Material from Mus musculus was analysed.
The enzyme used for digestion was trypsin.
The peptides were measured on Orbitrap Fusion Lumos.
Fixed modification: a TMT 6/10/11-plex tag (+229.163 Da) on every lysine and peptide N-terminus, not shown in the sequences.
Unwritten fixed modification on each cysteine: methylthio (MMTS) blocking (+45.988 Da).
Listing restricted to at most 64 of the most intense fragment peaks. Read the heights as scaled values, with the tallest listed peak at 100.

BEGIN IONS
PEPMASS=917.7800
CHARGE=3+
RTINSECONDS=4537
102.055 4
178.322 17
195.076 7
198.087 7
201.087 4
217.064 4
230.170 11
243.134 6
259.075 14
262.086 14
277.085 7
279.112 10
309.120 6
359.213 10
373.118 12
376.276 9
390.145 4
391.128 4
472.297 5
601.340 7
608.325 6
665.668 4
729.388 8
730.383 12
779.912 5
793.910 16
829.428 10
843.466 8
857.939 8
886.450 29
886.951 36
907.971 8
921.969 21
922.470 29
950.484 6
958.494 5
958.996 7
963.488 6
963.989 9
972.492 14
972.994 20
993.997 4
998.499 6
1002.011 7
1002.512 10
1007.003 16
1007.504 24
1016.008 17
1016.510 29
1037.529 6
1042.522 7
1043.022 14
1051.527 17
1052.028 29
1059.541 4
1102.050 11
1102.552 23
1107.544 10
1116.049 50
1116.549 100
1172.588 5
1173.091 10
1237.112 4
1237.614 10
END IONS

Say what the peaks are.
{"359.213": "b(1) +E", "472.297": "b(2) +L", "601.340": "b(3) +E", "730.383": "b(4) +E", "843.466": "b(5) +I", "1059.541": "b(7) +SE", "608.325": "b(8)++ +R", "729.388": "b(10)++ +LE", "793.910": "b(11)++ +E", "829.428": "b(12)++ +A", "857.939": "b(13)++ +G", "886.450": "b(14)++ +G", "921.969": "b(15)++ +A", "972.492": "b(16)++ +T", "1016.008": "b(17)++ +S", "1051.527": "b(18)++ +A", "262.086": "y(2)-H2O", "391.128": "y(3)-H2O", "963.488": "b(16)-H2O++", "1007.003": "b(17)-H2O++", "1007.504": "b(17)-NH3++", "1042.522": "b(18)-H2O++", "1043.022": "b(18)-NH3++", "102.055": "imm E", "230.170": "tag ion", "886.951": "b(14)++ M+1", "922.470": "b(15)++ M+1", "963.989": "b(16)-H2O++ M+1", "972.994": "b(16)++ M+1", "1016.510": "b(17)++ M+1", "1052.028": "b(18)++ M+1"}

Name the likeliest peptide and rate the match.
ELEEISERLEEAGGATSAQIEM[Oxidation]N
Probability: 0.99
Could also be: -

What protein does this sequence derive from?
Myosin-2 (Myh2, G3UW82), residues 1149 to 1171; it is shared, with other genes numbering 2.

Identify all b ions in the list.
b1, b2, b3, b4, b5, b7, b8, b10, b11, b12, b13, b14, b15, b16, b17 and b18.

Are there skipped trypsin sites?
1 in total, after R8.